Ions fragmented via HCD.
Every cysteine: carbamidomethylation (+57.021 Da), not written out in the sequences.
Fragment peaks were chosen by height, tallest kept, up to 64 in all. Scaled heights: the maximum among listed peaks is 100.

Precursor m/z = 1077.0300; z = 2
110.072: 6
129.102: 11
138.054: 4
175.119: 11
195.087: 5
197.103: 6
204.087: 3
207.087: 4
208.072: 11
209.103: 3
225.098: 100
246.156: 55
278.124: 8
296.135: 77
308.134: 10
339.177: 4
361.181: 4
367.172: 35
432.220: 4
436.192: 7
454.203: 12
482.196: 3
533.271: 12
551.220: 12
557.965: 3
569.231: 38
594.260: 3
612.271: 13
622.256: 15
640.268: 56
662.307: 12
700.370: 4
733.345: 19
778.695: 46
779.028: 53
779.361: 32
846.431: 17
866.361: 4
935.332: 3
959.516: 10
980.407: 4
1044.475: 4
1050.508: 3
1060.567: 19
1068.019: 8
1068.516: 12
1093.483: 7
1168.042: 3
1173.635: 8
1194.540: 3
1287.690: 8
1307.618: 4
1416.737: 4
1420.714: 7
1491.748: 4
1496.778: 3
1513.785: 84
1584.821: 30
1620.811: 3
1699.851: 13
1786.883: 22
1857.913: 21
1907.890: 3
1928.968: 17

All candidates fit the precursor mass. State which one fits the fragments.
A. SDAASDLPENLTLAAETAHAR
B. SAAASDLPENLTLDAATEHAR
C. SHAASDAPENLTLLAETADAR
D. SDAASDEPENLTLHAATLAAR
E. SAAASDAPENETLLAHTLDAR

Candidate C.

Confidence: firm
Peaks accounted for:
110.072	imm H
175.119	y1
197.103	a2
207.087	b2-H2O
209.103	internal HA
225.098	b2
246.156	y2
278.124	b3-H2O
296.135	b3
339.177	a4
361.181	y3
367.172	b4
432.220	y4
436.192	b5-H2O
454.203	b5
482.196	b10-NH3^2
533.271	y5
551.220	b6-H2O
569.231	b6
612.271	a7
622.256	b7-H2O
640.268	b7
662.307	y6
733.345	y7
846.431	y8
866.361	b9
959.516	y9
980.407	b10
1060.567	y10
1068.019	precursor-H2O^2
1068.516	precursor-NH3^2
1093.483	b11
1173.635	y11
1194.540	b12
1287.690	y12
1307.618	b13
1416.737	y13
1420.714	b14
1491.748	b15
1513.785	y14
1584.821	y15
1699.851	y16
1786.883	y17
1857.913	y18
1907.890	b19
1928.968	y19